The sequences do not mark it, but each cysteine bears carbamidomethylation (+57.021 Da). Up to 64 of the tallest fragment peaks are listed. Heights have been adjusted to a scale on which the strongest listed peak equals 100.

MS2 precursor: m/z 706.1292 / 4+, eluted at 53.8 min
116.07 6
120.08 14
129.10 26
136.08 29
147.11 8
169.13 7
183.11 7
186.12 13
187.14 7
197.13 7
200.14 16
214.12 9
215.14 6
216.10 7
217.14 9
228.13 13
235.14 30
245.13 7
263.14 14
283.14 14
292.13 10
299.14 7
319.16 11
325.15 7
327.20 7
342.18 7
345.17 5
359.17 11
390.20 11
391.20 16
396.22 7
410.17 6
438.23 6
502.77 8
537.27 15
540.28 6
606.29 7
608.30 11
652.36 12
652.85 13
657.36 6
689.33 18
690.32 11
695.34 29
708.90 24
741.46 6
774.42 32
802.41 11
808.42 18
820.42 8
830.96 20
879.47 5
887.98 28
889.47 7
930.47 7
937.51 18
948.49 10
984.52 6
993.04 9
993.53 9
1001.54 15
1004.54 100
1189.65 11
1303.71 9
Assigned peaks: y1 147.11 | y3 319.16 | y4 390.20 | y5 537.27 | y6 608.30 | y7 695.34 | y8 808.42 | y10 1004.54 | y10^2 502.77 | y12 1189.65 | y13 1303.71 | y13^2 652.36 | y14^2 708.90 | y15^2 774.42 | y16^2 830.96 | y17^2 887.98 | y18^2 937.51 | y19^2 1001.54 | b2 263.14 | b3 391.20 | b5 606.29 | b7 820.42 | b8 948.49 | y1-H2O 129.10 | y17-NH3^2 879.47 | y19-NH3^2 993.04 | b2-H2O 245.13 | b6-H2O 689.33 | b6-NH3 690.32 | b7-H2O 802.41 | b8-H2O 930.47 | a2 235.14 | internal PV-CO 169.13 | internal GK 186.12 | internal TI-CO 187.14 | internal PV 197.13 | internal QV-CO 200.14 | internal VN 214.12 | internal TI 215.14 | internal QS 216.10 | internal QV 228.13 | internal YQ 292.13 | internal VNL 327.20 | internal QVN 342.18 | internal NLM 359.17 | immonium F 120.08 | immonium Y 136.08 | y13^2 13C 652.85
Putative IDs:
1) VYQSQTIQVNLMLNGKPVISAFAGDK (99%)
Mass error: +1.2 ppm
Matched intensity: 87%
Backbone bonds with an ion: 19 of 25
Protein: Cerebellin-4 (CBLN4, Q9NTU7)
Protein's organism: Homo sapiens
Neutral mass: 2820.488 Da
Residues the ladder does not order: V1-Y2, S4-Q5, T6-I7, G15-K16, P17-V18, G24-D25

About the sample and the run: The sample is from Homo sapiens. Proteins were digested with trypsin. The technique used to fragment the peptides was HCD.